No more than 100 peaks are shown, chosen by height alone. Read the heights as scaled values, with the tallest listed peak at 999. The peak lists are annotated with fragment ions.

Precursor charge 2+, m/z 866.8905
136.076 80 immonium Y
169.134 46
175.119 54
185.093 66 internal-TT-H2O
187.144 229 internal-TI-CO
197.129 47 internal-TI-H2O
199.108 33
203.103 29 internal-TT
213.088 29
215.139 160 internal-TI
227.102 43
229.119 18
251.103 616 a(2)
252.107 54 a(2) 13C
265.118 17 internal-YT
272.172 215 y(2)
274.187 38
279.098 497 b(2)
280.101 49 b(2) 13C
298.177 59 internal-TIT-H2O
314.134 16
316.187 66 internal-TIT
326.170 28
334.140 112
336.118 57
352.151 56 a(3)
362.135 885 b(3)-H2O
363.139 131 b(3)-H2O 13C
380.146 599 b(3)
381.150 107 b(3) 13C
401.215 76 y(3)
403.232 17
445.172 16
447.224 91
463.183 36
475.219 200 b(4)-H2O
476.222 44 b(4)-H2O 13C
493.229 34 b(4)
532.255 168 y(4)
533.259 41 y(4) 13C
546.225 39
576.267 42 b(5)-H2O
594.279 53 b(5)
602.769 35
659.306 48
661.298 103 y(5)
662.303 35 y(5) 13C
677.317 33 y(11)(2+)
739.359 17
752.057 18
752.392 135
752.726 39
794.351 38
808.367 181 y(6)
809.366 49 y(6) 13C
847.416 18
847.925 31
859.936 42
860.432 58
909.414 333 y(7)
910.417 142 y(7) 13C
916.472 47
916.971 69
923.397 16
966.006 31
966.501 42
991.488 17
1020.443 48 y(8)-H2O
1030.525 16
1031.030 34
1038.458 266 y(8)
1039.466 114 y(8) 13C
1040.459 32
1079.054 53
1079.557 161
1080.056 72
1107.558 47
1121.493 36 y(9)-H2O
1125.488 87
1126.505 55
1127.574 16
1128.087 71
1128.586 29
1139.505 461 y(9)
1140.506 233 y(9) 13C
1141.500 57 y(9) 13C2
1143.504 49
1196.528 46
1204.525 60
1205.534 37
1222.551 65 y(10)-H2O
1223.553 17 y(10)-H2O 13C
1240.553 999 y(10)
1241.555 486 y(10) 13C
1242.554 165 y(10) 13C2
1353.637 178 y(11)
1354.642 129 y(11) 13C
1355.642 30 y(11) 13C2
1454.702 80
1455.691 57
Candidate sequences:
1. DYTITTETFEMERP (99%)
Chemical formula: C75H113N17O28S | Calculated monoisotopic mass: 1731.7662 Da | Precursor mass error: +0.2 ppm | Matched intensity: 79% | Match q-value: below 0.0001 | Protein match: Flavin reductase like domain-containing protein (Pden_3621, A1B844) | Location: 207-220 | Organism: Paracoccus denitrificans | Order not fixed by the main ion series: D1-Y2, R13-P14

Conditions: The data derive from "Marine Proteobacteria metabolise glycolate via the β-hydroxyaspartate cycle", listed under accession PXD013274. The sample comes from Paracoccus denitrificans PD1222. Sample conditions: strain: PD1222; material: cells; time: mid-exponential phase; extract: SDS lysate, tryptic peptides (SP3). Proteolytic enzyme: trypsin. Tandem mass spectra were obtained on Q Exactive.